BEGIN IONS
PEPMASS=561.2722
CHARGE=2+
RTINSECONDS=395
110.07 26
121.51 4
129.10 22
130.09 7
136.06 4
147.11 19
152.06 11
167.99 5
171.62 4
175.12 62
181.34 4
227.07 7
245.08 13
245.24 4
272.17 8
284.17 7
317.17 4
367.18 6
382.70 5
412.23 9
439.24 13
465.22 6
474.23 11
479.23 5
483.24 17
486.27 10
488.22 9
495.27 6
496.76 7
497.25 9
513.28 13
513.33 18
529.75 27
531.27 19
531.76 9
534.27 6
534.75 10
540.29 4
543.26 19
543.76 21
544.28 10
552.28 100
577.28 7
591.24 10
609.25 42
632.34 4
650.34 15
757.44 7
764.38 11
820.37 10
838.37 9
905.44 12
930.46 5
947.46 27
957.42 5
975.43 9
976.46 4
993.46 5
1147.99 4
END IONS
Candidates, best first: {"EDLNHTGAHK": 0.99}
Molecular formula: C46H72N16O17
Precursor error: +3.3 ppm
Share of listed intensity explained: 49%
Bonds covered: 8 of 9
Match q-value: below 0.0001
Order not shown by the fragments: G7-A8
Peak annotations: immonium H (110.07) | y1-H2O (129.10) | y1-NH3 (130.09) | y1 (147.11) | b2-H2O (227.07) | b2 (245.08) | y2 (284.17) | internal HTGA (367.18) | y7++ (382.70) | y4 (412.23) | y8++ (439.24) | b9++ (488.22) | y5-H2O (495.27) | y9++ (496.76) | y5 (513.28) | p-H2O++ (552.28) | b5-H2O (591.24) | b5 (609.25) | y6 (650.34) | y7 (764.38) | b8-H2O (820.37) | b8 (838.37) | b9-H2O (957.42) | b9 (975.43)

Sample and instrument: The biological material was derived from Desulfofundulus sp. TPOSR. Experimental condition: strain: TPOSR (DSM 110707); genome: GCF_011393055.1; material: cells; treatment: lactate (20 mM) as electron donor; time: mid-exponential phase. Proteolytic enzyme: trypsin. Instrument and fragmentation method: Orbitrap Exploris 480, HCD.